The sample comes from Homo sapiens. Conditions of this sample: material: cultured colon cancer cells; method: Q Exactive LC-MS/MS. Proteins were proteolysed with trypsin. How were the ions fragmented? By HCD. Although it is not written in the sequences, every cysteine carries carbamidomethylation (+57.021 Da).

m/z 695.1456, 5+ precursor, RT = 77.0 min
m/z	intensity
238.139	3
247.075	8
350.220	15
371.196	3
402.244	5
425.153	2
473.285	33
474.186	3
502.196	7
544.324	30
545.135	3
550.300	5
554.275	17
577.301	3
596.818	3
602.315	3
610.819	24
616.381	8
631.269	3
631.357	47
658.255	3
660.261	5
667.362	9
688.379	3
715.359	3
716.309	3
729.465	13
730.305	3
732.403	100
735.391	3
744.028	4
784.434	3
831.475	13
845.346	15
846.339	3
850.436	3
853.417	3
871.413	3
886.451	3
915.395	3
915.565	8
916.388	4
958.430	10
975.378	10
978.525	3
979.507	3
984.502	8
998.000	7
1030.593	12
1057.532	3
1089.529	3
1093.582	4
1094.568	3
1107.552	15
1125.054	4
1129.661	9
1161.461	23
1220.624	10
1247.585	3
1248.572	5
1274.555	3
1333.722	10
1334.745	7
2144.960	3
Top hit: VHLAEKGDGAELIWDKDDPSAMDFVTSAANLR, probability 90%
Modified residues: none | Error: +4.0 ppm | Explained intensity: 64% | Protein: SUMO-activating enzyme subunit 2 (UBA2, Q9UBT2) | Species: Homo sapiens | Measured neutral mass: 3470.692 Da | Order taken from the database: V1-L3, A4-E5, K6-D8, G9-E11, W14-M22, N30-R32
Labelled peaks: internal MD at 247.075 | b(3) at 350.220 | internal GAEL at 371.196 | y(3) at 402.244 | y(4) at 473.285 | internal DKDD at 474.186 | internal PSAMD at 502.196 | y(5) at 544.324 | b(5) at 550.300 | b(11)(2+) at 554.275 | b(12)-17(2+) at 602.315 | b(12)(2+) at 610.819 | y(6) at 631.357 | b(13)(2+) at 667.362 | y(7)-17 at 715.359 | y(7) at 732.403 | y(8) at 831.475 | b(8) at 850.436 | y(9) at 978.525 | b(11)-18 at 1089.529 | y(10) at 1093.582 | b(11) at 1107.552 | b(12) at 1220.624 | b(23)(2+) at 1247.585 | b(13) at 1333.722